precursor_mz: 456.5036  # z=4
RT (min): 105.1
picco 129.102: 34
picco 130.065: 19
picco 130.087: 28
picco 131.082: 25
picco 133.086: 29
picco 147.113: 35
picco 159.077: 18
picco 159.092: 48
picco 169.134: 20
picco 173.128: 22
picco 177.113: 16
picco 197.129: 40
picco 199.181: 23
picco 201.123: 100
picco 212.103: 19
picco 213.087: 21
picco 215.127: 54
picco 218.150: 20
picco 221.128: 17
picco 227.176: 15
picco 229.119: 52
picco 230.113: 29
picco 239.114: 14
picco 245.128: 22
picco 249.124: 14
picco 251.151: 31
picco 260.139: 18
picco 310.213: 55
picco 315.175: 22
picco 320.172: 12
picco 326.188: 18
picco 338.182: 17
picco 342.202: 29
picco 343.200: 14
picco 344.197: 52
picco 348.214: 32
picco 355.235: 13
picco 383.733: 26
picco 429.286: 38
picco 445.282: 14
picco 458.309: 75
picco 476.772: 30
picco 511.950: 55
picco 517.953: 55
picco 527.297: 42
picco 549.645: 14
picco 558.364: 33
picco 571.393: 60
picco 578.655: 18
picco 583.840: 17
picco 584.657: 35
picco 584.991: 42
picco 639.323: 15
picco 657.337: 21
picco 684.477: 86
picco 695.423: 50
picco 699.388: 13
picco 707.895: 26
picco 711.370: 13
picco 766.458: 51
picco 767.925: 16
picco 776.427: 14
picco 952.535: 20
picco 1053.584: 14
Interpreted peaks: y1-H2O (129.102) | y1-NH3 (130.087) | a2 (131.082) | y1 (147.113) | b2 (159.077) | W immonium (159.092) | y2-NH3 (201.123) | y2 (218.150) | internal-TF-CO (221.128) | internal-HT (239.114) | internal-TF (249.124) | internal-LH (251.151) | internal-SLH-H2O (320.172) | internal-SLH (338.182) | y6^2 (348.214) | y7^2 (383.733) | y4 (445.282) | y8^2 (476.772) | y13^3 (517.953) | y9^2 (527.297) | y5 (558.364) | y10^2 (583.840) | y15^3 (584.657) | y15^3 isotope (584.991) | b6-H2O (639.323) | b6 (657.337) | y6 (695.423) | y12-NH3^2 (699.388) | y12^2 (707.895) | y7 (766.458) | y13^2 (776.427) | y8 (952.535) | y9 (1053.584)
Shortlist:
- ASLHTFLTWAHLNLAK | near certain
Modified residues: none
Error: -2.0 ppm
Matched intensity: 50%
Neutral mass: 1821.985 Da

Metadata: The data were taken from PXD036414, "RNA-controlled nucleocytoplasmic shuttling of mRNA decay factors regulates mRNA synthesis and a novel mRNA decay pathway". The sample comes from Saccharomyces cerevisiae. The sample: treatment: anti-FLAG pull-down (bait Xrn1-FLAG); extract: SDS-PAGE in-gel tryptic digest. Protease used: trypsin. Acquisition details: instrument Q Exactive, fragmentation HCD.